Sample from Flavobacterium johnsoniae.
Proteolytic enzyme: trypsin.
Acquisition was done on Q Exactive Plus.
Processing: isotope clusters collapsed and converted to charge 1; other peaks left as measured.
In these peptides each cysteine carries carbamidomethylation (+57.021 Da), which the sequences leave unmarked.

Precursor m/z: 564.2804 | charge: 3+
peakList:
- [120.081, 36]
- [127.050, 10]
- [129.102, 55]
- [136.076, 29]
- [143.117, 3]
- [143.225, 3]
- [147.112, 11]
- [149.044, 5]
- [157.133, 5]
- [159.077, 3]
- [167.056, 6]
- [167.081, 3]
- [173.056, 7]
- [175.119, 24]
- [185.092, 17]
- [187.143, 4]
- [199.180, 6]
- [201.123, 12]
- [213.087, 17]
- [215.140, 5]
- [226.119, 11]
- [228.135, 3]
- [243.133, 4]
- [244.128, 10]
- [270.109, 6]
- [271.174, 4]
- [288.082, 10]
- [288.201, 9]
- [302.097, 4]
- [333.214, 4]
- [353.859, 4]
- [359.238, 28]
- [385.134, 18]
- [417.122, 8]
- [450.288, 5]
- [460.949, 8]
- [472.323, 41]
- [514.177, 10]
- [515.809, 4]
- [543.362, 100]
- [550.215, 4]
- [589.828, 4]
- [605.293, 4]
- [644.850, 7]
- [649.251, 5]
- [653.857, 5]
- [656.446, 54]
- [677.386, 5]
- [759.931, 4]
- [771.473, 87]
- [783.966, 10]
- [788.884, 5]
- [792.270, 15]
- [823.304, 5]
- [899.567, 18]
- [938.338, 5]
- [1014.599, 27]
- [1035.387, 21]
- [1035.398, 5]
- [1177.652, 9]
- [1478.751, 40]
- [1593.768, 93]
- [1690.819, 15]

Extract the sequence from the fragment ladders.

For precursor m/z 564.2804 and charge 3+: neutral mass 1689.819 Da.

y ladder as read from the C-terminus, with water plus a proton (19.018) as the base:
y1 175.119: +156.101 = R
y2 288.201: +113.082 = L/I
y3 359.238: +71.037 = A
y4 472.323: +113.085 = L/I
y5 543.362: +71.039 = A
y6 656.446: +113.084 = L/I
y7 771.473: +115.027 = D
y8 899.567: +128.094 = K
y9 1014.599: +115.032 = D
y10 1177.652: +163.053 = Y
y 1478.751: +301.099 = a mass that would fit D + W
y 1593.768: +115.017 = D
Mass difference, last y ion to MH+: 97.06 = P

Take a proton (1.007) as the start and read the b series from the N-terminus:
b2 213.087: +212.080 = a mass that would fit D + P
b3 270.109: +57.022 = G
b4 385.134: +115.025 = D
b5 514.177: +129.043 = E
b7 792.270: +278.093 = a mass that would fit D + Y, or F + M, or M + M(+15.99)
b9 1035.387: +243.117 = a mass that would fit D + K, or G + W, or R + S

The peptide that matches is PDGDEYDKDIALAIR, with a calculated mass of 1689.821 Da. The ladders do not distinguish L from I.

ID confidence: 99%
Assigned peaks: 136.076 is Y immonium; 173.056 is int. DG; 175.119 is y1; 185.092 is a2; 213.087 is b2; 244.128 is int. DK; 270.109 is b3; 271.174 is y2-NH3; 288.082 is int. DGD; 288.201 is y2; 302.097 is int. GDE; 359.238 is y3; 385.134 is b4; 417.122 is int. DGDE; 450.288 is y8^2; 472.323 is y4; 514.177 is b5; 543.362 is y5; 644.850 is y11-H2O^2; 653.857 is y11^2; 656.446 is y6; 771.473 is y7; 788.884 is y14-NH3^2; 792.270 is b7; 899.567 is y8; 1014.599 is y9; 1035.387 is b9; 1177.652 is y10; 1478.751 is y13; 1593.768 is y14; 1690.819 is precursor